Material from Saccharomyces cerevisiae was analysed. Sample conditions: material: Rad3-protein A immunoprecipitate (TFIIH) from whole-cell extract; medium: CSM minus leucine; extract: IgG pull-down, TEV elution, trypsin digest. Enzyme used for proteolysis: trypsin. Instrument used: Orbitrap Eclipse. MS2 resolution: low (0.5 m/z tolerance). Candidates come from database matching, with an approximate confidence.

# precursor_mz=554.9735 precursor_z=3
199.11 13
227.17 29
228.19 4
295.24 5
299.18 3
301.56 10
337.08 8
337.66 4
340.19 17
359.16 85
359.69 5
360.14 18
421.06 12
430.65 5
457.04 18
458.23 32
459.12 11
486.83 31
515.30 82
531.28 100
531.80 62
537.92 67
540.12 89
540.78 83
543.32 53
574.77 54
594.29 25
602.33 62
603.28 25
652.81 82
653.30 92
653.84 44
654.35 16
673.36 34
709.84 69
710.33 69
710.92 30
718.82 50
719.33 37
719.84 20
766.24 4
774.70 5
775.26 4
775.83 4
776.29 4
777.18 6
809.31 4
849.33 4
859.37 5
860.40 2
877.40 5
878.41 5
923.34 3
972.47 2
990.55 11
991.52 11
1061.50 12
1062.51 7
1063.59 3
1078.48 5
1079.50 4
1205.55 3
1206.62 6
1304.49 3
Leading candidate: (-17.03)-QHVKTKADVWKPSR (confidence 90%)
Theoretical neutral mass: 1661.9002 Da | Mass error: -0.9 ppm | Explained intensity: 18% | Bond coverage: 3 of 13 | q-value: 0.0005 | Protein: UPF0508 protein SCY_2952 (SCY_2952, A6ZPZ1) | Residues: 741-754 | Species: Saccharomyces cerevisiae | Measured neutral mass: 1661.899 Da | Order not fixed by the main ion series: Q1-K4, T5-V9, W10-K11, P12-R14
Peak labels: y5^2 337.08; y3 359.16; b4-H2O 458.23; b4-H2O isotope 459.12; y10^2 594.29; b11^2 653.30; y5 673.36; b9-H2O 972.47; b9 990.55; b11 1304.49